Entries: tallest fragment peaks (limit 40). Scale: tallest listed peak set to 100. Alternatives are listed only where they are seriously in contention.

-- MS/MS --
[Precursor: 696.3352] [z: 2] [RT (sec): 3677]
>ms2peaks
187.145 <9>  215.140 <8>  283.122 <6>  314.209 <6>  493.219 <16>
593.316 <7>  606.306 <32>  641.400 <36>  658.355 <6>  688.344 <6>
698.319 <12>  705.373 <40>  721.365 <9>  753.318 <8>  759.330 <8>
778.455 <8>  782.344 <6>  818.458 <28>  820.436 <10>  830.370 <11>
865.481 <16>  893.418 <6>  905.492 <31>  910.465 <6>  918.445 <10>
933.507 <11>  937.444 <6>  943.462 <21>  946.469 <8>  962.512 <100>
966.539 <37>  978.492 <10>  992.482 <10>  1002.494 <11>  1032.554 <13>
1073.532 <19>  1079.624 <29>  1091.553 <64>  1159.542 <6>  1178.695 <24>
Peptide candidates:
1. DGQEGSLVLSC[Carbamidomethyl]AR | firm
Mass error: +3.4 ppm
Cleavages seen: 7 of 12
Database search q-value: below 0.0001
Measured neutral mass: 1390.656 Da
Order not fixed by the main ion series: D1-Q3, S10-R13
Peak labels: 493.219 (y4), 606.306 (y5), 688.344 (y6-NH3), 705.373 (y6), 818.458 (y7), 905.492 (y8), 962.512 (y9), 1091.553 (y10)
Probable co-eluting peptide: TIVITSHPGQIVK, charge 2, m/z 696.92; its peaks: 215.140 (b2), 314.209 (b3), 641.400 (y6), 778.455 (y7), 966.539 (y9), 1079.624 (y10), 1178.695 (y11)

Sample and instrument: Species listed for the study: Homo sapiens and Toxoplasma gondii RH. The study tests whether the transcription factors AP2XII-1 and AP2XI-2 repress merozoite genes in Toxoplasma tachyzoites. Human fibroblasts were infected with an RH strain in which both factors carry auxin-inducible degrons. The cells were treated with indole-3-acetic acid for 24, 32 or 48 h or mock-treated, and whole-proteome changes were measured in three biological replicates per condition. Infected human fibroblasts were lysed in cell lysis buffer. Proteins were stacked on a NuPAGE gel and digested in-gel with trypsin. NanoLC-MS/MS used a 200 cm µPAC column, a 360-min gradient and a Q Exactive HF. Sample conditions: strain: RH AP2XII-1 mAID / AP2XI-2 mAID; material: infected human foreskin fibroblast cells; genotype: AP2XII-1 and AP2XI-2 conditional double knockdown (auxin-inducible degron); treatment: indole-3-acetic acid (AP2 depletion); time: 48 h; medium: DMEM with 10% fetal bovine serum. The digesting enzyme was trypsin. Mass spectrometer used: Q Exactive HF.